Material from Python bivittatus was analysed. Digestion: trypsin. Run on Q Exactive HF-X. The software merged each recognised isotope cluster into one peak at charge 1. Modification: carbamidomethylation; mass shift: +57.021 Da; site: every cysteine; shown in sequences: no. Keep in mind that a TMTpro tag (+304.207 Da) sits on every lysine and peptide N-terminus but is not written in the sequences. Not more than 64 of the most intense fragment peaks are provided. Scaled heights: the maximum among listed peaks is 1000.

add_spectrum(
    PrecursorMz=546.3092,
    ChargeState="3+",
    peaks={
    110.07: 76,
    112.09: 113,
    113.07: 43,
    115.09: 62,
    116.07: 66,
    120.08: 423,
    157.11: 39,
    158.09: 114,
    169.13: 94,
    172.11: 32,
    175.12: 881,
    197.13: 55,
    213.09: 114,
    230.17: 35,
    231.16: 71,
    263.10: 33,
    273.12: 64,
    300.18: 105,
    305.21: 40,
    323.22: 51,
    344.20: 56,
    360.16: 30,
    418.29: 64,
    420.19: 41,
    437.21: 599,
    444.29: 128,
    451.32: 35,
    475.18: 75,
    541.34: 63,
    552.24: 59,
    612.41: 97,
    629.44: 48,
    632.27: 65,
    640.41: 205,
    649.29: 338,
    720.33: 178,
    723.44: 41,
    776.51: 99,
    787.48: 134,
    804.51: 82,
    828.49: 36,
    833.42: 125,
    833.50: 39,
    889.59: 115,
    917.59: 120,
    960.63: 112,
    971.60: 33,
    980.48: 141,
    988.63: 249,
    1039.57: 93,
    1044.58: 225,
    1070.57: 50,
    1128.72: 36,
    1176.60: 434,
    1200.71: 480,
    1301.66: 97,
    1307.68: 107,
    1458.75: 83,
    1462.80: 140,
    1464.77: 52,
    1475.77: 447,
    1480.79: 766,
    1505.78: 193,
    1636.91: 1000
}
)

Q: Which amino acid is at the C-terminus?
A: Arginine [R].

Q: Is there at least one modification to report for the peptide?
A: Modifications to report: none.

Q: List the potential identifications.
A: RPVFLAPDFDR, 99%

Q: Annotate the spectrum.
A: 112.09 immonium R-NH3; 120.08 immonium F; 157.11 y1-H2O+; 158.09 y1-NH3+; 169.13 internal PV-CO; 175.12 y1+; 197.13 internal PV; 213.09 internal PD; 231.16 b1++; 263.10 internal DF; 273.12 y2-NH3+; 305.21 whole tag; 344.20 internal PVF; 360.16 internal PDF; 420.19 y3-NH3+; 437.21 y3+; 475.18 internal PDFD; 541.34 b2-NH3+; 552.24 y4+; 629.44 a3+; 632.27 y5-NH3+; 640.41 b3-NH3+; 649.29 y5+; 720.33 y6+; 776.51 a4+; 787.48 b4-NH3+; 804.51 b4+; 833.42 y7+; 889.59 a5+; 917.59 b5+; 960.63 a6+; 971.60 b6-NH3+; 980.48 y8+; 988.63 b6+; 1176.60 y10+; 1200.71 b8+; 1462.80 b10+; 1636.91 prec+

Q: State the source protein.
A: Very-long-chain (3R)-3-hydroxyacyl-CoA dehydratase (HACD3, A0A9F2WJV2), residues 91 to 101.

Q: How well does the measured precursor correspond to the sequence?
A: Calculated m/z: 546.3092; error: 0.0 ppm.